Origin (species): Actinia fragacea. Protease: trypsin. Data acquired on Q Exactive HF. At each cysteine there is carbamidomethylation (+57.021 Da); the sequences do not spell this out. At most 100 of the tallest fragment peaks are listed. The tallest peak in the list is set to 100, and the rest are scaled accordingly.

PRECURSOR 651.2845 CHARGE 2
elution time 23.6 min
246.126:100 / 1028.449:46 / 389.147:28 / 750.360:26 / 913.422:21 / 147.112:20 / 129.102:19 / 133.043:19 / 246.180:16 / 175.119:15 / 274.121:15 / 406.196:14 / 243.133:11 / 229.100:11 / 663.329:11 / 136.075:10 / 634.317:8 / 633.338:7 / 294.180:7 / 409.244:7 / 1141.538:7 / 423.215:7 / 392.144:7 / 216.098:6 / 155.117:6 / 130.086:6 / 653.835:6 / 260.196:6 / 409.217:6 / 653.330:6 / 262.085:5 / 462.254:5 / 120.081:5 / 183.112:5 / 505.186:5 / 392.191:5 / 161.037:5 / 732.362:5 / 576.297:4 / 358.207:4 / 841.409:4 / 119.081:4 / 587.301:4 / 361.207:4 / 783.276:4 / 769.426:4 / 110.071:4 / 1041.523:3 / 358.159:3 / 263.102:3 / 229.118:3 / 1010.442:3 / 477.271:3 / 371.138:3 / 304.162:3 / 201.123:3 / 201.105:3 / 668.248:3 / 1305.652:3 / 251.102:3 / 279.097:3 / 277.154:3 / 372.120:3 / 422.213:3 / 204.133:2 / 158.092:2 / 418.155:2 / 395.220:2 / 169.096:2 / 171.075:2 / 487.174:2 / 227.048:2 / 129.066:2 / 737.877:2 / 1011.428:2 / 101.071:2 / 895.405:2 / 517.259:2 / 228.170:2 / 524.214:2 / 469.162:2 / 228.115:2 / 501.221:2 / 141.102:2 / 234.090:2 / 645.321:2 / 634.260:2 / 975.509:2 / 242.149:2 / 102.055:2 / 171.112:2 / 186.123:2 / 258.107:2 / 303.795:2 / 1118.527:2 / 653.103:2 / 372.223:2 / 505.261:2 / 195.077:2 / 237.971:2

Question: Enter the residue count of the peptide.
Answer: 11 residues long.

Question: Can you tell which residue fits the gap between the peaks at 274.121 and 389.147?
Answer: Here the gap is 115.026, a match for aspartate (D) with its residue mass of 115.027.

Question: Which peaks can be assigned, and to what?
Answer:
ion	m/z
y1	147.11
y2	246.18
y3	361.21
y4	462.25
y5	576.30
y6	663.33
y7	750.36
y8	913.42
y9	1028.45
y10	1141.54
b2	274.12
b3	389.15
y1-H2O	129.10
y1-NH3	130.09
y2-H2O	228.17
y6-H2O	645.32
y8-H2O	895.41
y9-H2O	1010.44
y9-NH3	1011.43
b3-H2O	371.14
a1	133.04
a2	246.13
int LD-CO	201.12
int NT	216.10
int LD	229.12
int YS	251.10
int DY	279.10
int SNTD	418.16
imm Y	136.08

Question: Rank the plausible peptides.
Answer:
1) CLDYSSNTDVK, very high

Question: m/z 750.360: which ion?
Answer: Ion y7 is the peak at m/z 750.360: the last 7 residues (SSNTDVK), charge 1+.

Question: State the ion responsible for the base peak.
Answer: The signal at m/z 246.126 corresponds to a2, namely the first 2 residues (CL), charge 1+, minus CO.

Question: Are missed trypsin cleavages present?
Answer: Missed sites: 0.